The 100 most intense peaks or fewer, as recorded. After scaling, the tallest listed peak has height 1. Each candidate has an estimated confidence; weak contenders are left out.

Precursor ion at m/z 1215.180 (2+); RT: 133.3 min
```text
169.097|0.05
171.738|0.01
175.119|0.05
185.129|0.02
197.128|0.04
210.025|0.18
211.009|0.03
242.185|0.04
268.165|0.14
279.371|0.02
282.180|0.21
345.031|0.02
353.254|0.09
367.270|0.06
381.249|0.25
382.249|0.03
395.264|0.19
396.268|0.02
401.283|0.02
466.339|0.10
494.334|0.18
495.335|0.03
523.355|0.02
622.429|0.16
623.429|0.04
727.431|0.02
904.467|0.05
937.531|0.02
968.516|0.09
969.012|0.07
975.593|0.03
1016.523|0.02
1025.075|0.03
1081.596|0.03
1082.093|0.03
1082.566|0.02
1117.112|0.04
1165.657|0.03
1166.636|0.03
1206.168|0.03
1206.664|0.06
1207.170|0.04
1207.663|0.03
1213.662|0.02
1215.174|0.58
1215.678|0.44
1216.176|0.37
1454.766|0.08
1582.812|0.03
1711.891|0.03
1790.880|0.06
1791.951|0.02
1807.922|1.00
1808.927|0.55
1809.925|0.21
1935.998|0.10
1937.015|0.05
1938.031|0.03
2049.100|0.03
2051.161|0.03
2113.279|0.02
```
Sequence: VPALLKPQQGGQQFFNQFLIR [0.99]
PTMs: none; Formula: C114H177N31O28; Intensity explained: 91%; Backbone bonds with an ion: 10 of 20; Precursor neutral mass: 2428.345 Da; Residues the ladder does not order: V1-P2, P7-Q8, G10-F14, F15-F18
Ions assigned:
mz,ion
169.10,internal PA
175.12,y1
185.13,internal AL
197.13,b2
242.19,internal LK
268.17,b3
282.18,internal PAL
353.25,a4
381.25,b4
382.25,b4 13C
395.26,internal PALL
396.27,internal PALL 13C
401.28,y3
466.34,a5
494.33,b5
495.34,b5 13C
622.43,b6
623.43,b6 13C
904.47,y15^2
937.53,y7
968.52,y16^2
969.01,y16^2 13C
975.59,b9
1081.60,y18^2
1082.09,y18^2 13C
1117.11,y19^2
1206.17,prec-H2O^2
1206.66,prec-NH3^2
1207.17,prec-NH3^2 13C
1207.66,prec-NH3^2 13C2
1215.17,prec^2
1215.68,prec^2 13C
1216.18,prec^2 13C2
1454.77,y12
1582.81,y13
1790.88,y15-NH3
1807.92,y15
1808.93,y15 13C
1809.93,y15 13C2
1936.00,y16
1937.02,y16 13C
1938.03,y16 13C2
2049.10,y17

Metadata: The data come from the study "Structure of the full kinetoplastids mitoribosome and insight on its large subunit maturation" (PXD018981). Organisms in this study: Leishmania tarentolae and Trypanosoma cruzi cruzi. Digestion enzyme: trypsin. Which instrument? Q Exactive.